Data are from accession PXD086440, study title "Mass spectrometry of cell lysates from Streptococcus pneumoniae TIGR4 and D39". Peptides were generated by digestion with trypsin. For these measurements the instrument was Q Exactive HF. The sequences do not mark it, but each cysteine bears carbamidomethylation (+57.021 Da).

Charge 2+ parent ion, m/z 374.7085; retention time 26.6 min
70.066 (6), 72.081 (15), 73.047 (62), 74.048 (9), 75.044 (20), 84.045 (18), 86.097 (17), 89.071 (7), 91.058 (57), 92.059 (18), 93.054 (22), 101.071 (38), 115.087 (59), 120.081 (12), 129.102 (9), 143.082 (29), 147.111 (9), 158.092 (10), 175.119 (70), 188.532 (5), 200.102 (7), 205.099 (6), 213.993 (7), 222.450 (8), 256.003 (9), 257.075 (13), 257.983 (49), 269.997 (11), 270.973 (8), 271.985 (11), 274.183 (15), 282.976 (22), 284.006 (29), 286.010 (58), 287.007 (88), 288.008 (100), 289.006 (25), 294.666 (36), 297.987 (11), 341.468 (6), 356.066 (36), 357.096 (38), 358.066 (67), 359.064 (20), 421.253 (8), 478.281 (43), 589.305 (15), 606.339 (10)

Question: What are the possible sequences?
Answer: AAQGFVR
Probability correct: 98%
Alternatives: -

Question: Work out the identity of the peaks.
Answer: {"72.08": "imm. V", "84.05": "imm. Q-NH3", "101.07": "imm. Q", "115.09": "a2", "120.08": "imm. F", "143.08": "b2", "158.09": "y1-NH3", "175.12": "y1", "274.18": "y2", "421.25": "y3", "478.28": "y4", "589.31": "y5-NH3", "606.34": "y5"}